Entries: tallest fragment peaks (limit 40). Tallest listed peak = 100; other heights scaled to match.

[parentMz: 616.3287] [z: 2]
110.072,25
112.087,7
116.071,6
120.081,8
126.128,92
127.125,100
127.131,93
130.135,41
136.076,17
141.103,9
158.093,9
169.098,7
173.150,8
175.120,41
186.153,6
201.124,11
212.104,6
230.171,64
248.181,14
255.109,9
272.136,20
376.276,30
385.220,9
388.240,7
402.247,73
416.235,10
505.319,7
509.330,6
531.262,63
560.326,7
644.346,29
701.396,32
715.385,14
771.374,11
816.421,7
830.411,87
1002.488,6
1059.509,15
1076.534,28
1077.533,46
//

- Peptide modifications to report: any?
  Yes, this peptide has deamidation on Q9.

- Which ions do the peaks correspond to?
  b9 = 830.411, y3 = 402.247, y10(2+) = 531.262, y1 = 175.120, y6 = 701.396, b7 = 644.346, y1-17 = 158.093, y3-17 = 385.220, imm. R-17 = 112.087, y7 = 816.421

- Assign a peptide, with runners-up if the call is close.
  {"VATGSDIGQ[Deamidated]ARR": "90%"}

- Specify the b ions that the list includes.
  b7 and b9.

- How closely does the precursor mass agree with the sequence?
  The m/z should be 616.3231 in theory, so the error is +9.1 ppm.